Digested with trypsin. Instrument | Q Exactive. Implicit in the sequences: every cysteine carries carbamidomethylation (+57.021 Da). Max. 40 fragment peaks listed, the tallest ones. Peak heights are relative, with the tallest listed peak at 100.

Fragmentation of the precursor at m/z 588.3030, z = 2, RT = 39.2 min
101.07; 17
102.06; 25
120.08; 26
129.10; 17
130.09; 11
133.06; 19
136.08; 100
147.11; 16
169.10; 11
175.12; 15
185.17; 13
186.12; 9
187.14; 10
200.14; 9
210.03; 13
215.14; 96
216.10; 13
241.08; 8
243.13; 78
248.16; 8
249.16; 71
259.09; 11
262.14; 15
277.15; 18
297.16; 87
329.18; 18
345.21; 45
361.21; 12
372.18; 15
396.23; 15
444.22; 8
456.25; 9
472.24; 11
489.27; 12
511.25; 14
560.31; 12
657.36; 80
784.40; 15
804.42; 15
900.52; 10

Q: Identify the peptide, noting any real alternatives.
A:
1) LEEFPAQVDK (prob. 99%)

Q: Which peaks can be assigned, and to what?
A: 101.07: immonium Q, 102.06: immonium E, 120.08: immonium F, 129.10: y1-H2O, 130.09: y1-NH3, 147.11: y1, 169.10: internal PA, 215.14: a2, 241.08: internal EE-H2O, 243.13: b2, 259.09: internal EE, 262.14: y2, 297.16: internal PAQ, 329.18: y6++, 361.21: y3, 372.18: b3, 396.23: internal PAQV, 444.22: internal FPAQ, 472.24: y4-NH3, 489.27: y4, 511.25: internal PAQVD, 560.31: y5, 657.36: y6, 804.42: y7